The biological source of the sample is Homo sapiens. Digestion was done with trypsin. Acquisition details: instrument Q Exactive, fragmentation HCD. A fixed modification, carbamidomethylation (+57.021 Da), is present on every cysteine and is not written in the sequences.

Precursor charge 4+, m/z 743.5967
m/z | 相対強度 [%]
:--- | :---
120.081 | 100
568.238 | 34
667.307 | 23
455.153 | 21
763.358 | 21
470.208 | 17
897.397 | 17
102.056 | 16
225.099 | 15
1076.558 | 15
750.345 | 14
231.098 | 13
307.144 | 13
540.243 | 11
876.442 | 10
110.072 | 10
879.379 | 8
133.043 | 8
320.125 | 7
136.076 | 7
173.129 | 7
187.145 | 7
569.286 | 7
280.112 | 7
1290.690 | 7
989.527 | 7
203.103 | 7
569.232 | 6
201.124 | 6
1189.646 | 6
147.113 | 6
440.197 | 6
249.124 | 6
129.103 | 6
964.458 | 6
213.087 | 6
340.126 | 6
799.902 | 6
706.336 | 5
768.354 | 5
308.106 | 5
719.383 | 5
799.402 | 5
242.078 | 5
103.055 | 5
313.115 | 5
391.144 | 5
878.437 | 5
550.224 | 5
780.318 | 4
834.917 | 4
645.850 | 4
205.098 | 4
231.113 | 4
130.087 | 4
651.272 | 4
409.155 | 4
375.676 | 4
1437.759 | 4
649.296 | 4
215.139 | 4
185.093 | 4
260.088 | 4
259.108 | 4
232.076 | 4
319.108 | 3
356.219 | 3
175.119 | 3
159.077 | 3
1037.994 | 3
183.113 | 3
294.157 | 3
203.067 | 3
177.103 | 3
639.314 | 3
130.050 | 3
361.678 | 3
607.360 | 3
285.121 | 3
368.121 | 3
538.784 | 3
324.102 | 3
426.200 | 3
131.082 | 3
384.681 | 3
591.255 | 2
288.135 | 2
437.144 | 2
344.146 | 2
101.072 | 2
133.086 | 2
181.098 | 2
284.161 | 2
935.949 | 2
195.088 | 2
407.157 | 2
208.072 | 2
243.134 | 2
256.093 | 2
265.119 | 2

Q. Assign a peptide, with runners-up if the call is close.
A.
- SHDDIVTEFGDSACFTLSLLGHVYCK | confident, 99%

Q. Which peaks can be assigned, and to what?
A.
- imm(E), 102.06
- imm(H), 110.07
- imm(F), 120.08
- y1-H2O, 129.10
- y1-NH3, 130.09
- SA-CO internal, 131.08
- imm(C(cam)), 133.04
- imm(Y), 136.08
- y1, 147.11
- SA internal, 159.08
- VT-CO internal, 173.13
- FG-CO internal, 177.10
- VT-H2O internal, 183.11
- TL-CO internal, 187.15
- GH internal, 195.09
- VT internal, 201.12
- DS internal, 203.07
- TE-CO internal, 203.10
- FG internal, 205.10
- TE-H2O internal, 213.09
- TL internal, 215.14
- b2, 225.10
- TE internal, 231.10
- FT-H2O internal, 231.11
- AC internal, 232.08
- GDS-H2O internal, 242.08
- FT internal, 249.12
- GDS internal, 260.09
- CF-CO internal, 280.11
- GHV internal, 294.16
- y2, 307.14
- CF internal, 308.11
- SAC internal, 319.11
- FGD internal, 320.13
- YC internal, 324.10
- b3, 340.13
- DDI internal, 344.15
- HDD internal, 368.12
- b7-H2O^2, 375.68
- b7^2, 384.68
- CFT-H2O internal, 391.14
- FGDS internal, 407.16
- CFT internal, 409.16
- b4-H2O, 437.14
- b8-H2O^2, 440.20
- b4, 455.15
- y3, 470.21
- y9^2, 538.78
- a5, 540.24
- b5-H2O, 550.22
- b5, 568.24
- a6, 639.31
- y11^2, 645.85
- b6-H2O, 649.30
- b6, 667.31
- y5, 706.34
- y12^2, 719.38
- b7-H2O, 750.35
- y6, 763.36
- b7, 768.35
- y13^2, 799.40
- y13^2 13C, 799.90
- y14^2, 834.92
- y7, 876.44
- y15^2, 878.44
- b8-H2O, 879.38
- b8, 897.40
- y16^2, 935.95
- y17^2, 964.46
- y8, 989.53
- y18^2, 1037.99
- y9, 1076.56
- y10, 1189.65
- y11, 1290.69
- y12, 1437.76

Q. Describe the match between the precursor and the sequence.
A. The theoretical value, m/z 743.5955, yields a relative error of +1.6 ppm.